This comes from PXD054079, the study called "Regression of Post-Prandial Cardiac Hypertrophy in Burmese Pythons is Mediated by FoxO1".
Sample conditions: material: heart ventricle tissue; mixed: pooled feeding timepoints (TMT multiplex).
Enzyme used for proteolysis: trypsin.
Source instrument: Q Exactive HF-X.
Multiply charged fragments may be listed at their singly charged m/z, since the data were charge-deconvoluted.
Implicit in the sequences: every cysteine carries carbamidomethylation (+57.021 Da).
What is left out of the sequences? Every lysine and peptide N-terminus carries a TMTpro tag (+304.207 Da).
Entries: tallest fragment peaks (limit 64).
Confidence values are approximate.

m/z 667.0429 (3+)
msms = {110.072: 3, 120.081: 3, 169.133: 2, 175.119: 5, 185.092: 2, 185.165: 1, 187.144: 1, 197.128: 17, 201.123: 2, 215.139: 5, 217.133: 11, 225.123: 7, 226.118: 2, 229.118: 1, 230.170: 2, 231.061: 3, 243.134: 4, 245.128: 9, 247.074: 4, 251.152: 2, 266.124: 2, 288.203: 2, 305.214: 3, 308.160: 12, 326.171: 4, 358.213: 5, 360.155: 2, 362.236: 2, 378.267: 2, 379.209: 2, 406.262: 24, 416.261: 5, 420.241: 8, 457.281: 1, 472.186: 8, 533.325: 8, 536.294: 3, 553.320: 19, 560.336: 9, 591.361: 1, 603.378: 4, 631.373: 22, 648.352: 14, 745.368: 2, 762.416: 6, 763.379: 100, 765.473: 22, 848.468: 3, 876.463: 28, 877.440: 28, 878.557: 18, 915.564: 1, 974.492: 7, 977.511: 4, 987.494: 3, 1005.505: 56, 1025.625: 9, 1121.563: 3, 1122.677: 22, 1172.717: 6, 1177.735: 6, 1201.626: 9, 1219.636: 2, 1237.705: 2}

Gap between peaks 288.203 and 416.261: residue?
The difference is 128.058, which corresponds to glutamine (Q), residue mass 128.059.

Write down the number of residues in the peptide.
Peptide length = 15 residues.

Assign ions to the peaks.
[(110.072, "imm. H"), (120.081, "imm. F"), (175.119, "y1"), (226.118, "int(PGA)"), (288.203, "y2"), (305.214, "whole tag"), (358.213, "int(PFL)"), (360.155, "int(DPF)"), (378.267, "a1"), (379.209, "int(LHQ)"), (406.262, "b1"), (416.261, "y3"), (457.281, "int(PFLV)"), (472.186, "int(PGAMD)"), (536.294, "y4-NH3"), (553.320, "y4"), (560.336, "b3"), (603.378, "a4"), (631.373, "b4"), (762.416, "b5"), (765.473, "y6"), (877.440, "b6"), (878.557, "y7"), (974.492, "b7"), (1025.625, "y8"), (1121.563, "b8"), (1122.677, "y9"), (1237.705, "y10")]

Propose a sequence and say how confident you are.
TPGAMDPFLVLHQLR
Reliability: confident, 99%

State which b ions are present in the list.
b1, b3, b4, b5, b6, b7 and b8.

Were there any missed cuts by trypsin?
No missed sites.

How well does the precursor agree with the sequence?
Against the calculated m/z of 667.0421, the error is +1.2 ppm.

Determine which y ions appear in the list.
y1, y2, y3, y4, y6, y7, y8, y9 and y10.